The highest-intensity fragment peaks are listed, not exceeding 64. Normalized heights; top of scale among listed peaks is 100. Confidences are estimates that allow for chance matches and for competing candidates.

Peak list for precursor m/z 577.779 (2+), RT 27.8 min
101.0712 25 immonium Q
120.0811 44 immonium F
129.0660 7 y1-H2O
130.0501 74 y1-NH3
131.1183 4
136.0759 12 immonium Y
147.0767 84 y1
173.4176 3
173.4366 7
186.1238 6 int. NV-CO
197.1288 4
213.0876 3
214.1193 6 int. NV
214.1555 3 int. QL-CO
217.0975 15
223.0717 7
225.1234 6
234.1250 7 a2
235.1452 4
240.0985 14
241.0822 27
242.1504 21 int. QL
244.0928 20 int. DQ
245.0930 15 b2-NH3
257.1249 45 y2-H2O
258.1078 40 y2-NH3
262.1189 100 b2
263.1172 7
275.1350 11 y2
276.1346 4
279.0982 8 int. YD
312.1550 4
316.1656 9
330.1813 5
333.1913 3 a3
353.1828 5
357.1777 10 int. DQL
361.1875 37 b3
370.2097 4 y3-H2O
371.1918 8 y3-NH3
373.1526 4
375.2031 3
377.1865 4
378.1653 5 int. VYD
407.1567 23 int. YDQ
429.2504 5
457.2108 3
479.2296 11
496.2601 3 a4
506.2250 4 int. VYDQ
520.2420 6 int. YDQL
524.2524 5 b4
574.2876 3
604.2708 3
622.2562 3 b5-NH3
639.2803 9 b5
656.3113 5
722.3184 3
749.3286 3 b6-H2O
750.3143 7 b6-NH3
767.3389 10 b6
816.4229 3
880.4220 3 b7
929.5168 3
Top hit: FNVYDQLQQ, 99%
Calculated mass: 1153.5404 Da
Bond coverage: 7 of 8
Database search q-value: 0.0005
Observed mass: 1153.543 Da
Peptide ends: one end was not made by the enzyme

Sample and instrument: The sample material stems from Arabidopsis thaliana. Experimental condition: strain: T87 cell line; material: cultured cells; genotype: stably expressing 3xFLAG-10xHis-NRPE1 and GFP; extract: anti-FLAG affinity purified Pol V complex; medium: JPL3 medium. The enzyme used for digestion was trypsin. Mass spectrometer: Q Exactive. Fragmentation method: HCD.